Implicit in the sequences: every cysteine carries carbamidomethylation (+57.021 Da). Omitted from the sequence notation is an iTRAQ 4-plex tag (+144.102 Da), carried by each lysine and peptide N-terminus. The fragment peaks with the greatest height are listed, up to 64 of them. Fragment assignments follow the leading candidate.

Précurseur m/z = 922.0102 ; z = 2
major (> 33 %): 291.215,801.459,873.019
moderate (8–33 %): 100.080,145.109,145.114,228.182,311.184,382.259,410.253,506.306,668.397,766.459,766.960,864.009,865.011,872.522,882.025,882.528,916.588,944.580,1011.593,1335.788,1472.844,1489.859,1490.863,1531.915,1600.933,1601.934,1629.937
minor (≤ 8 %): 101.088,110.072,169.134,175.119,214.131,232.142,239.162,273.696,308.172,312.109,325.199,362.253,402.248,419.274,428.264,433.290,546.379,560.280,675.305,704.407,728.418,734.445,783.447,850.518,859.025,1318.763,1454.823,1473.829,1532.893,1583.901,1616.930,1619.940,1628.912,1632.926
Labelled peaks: y1 +K = 291.215; y2 +Q = 419.274; y3 +S = 506.306; y5 +PT = 704.407; y6 +P = 801.459; y8 +PL = 1011.593; y11 +PAR = 1335.788; y11++ = 668.397; y13 +PV = 1531.915; y13++ = 766.459; b1 +S[Phospho] = 312.109; y2-NH3 = 402.248; y6-H2O = 783.447; y11-NH3 = 1318.763; b2-H3PO4 = 311.184; b3-H3PO4 = 410.253; b6-H3PO4 = 734.445; b8-H3PO4 = 944.580; b13-H3PO4 = 1454.823; p-H3PO4++ = 873.019; internal-PAR = 325.199; tag ion = 145.109; y13++ isotope = 766.960
Best candidate: S[Phospho]PVPARPLPPTSQK (confidence 0.99)
Mass error: +2.7 ppm
Matched intensity: 54%
Cleavages seen: 8 of 13
From protein: Protein LSM14 homolog A (Lsm14a, Q8K2F8)
Protein's organism: Mus musculus

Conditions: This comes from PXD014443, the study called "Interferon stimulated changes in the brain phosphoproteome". The sample is from Mus musculus. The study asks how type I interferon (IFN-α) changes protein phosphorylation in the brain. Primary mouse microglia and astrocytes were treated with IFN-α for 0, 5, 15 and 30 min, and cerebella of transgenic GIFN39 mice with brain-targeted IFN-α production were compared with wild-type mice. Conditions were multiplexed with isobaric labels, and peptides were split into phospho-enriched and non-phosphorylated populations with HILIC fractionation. The sample: material: primary astrocytes; extract: singly phosphorylated peptides; fraction: 2. Proteolysis was carried out with trypsin. Recorded on Q Exactive.